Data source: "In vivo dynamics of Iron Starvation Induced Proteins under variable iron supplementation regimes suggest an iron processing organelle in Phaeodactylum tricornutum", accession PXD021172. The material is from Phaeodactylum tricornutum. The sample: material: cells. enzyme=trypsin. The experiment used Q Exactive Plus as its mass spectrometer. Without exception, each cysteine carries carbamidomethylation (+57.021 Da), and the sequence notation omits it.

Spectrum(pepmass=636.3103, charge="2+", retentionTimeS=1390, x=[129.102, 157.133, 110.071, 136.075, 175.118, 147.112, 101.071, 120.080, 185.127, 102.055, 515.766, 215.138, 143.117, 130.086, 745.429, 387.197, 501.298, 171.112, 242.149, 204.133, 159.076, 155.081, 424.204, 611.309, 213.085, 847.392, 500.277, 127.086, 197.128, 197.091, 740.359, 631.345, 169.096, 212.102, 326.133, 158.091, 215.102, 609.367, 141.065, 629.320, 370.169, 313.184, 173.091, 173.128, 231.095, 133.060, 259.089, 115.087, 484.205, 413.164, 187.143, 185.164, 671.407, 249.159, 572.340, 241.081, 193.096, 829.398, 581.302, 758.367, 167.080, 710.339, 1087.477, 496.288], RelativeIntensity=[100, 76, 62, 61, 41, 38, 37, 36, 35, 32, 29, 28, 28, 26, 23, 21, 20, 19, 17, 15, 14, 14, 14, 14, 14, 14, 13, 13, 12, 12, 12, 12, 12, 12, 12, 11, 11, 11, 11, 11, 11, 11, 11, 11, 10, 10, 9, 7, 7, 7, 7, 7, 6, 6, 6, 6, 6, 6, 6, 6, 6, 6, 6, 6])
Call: AIEEAEEIH[Oxidation]SK 75%
Fragment assignments: 102.06 immonium E, 110.07 immonium H, 129.10 y_1-H2O, 130.09 y_1-NH3, 147.11 y_1, 157.13 a_2, 185.13 b_2, 370.17 y_3-NH3, 387.20 y_3, 500.28 y_4, 611.31 y_5-H2O, 629.32 y_5, 740.36 y_6-H2O, 758.37 y_6, 829.40 y_7, 1087.48 y_9